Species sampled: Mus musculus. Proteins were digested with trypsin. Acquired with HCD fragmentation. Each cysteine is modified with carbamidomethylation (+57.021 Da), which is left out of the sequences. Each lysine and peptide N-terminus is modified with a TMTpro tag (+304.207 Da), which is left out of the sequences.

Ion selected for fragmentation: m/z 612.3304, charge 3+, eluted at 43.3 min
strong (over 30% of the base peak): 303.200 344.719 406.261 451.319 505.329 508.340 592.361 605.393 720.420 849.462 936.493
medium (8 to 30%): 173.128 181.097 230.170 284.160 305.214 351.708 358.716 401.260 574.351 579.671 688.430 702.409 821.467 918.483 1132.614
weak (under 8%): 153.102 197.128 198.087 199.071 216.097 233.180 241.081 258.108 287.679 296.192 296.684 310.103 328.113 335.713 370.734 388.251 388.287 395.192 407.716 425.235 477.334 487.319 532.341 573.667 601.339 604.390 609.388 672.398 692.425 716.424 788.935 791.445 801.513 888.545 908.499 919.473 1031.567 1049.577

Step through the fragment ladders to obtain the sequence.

The uncharged mass of the precursor at m/z 612.3304 (3+) is 1833.969 Da.

In the y series, reading runs from the C-terminus and begins at water plus a proton (19.018):
y1 451.319: +432.301 = K(+304.21)
y2 508.340: +57.021 = G
y3 605.393: +97.053 = P
MH+ minus the last y ion: 1229.58 = a stretch that the mass alone does not identify

The b ions, taken from the N-terminus, build up from a proton (1.007):
b1 406.261: +405.254 = T with the terminal +304.21
b2 505.329: +99.068 = V
b3 592.361: +87.032 = S
b4 720.420: +128.059 = Q
b5 849.462: +129.042 = E
b6 936.493: +87.031 = S
b7 1049.577: +113.084 = L/I

The complement of y 605.393 lies 181.01 from b 1049.577: T(+79.97)

TVSQESLT(+79.97)PGK matches; calculated mass 1833.973 Da. The mass differences alone cannot distinguish L from I.

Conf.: 0.99
Fragment assignments:
451.319  y_1
508.340  y_2
605.393  y_3
303.200  y_3^2+
406.261  b_1
505.329  b_2
592.361  b_3
720.420  b_4
849.462  b_5
936.493  b_6
1049.577  b_7
688.430  y_4-98
344.719  y_4-98^2+
801.513  y_5-98
401.260  y_5-98^2+
888.545  y_6-98
487.319  b_2-18
574.351  b_3-18
702.409  b_4-18
918.483  b_6-18
919.473  b_6-17
1031.567  b_7-18
1132.614  b_8-98
477.334  a_2
692.425  a_4
821.467  a_5
908.499  a_6
579.671  p-98^3+
198.087  int. SQ-18
216.097  int. SQ
258.108  int. QE
305.214  tag ion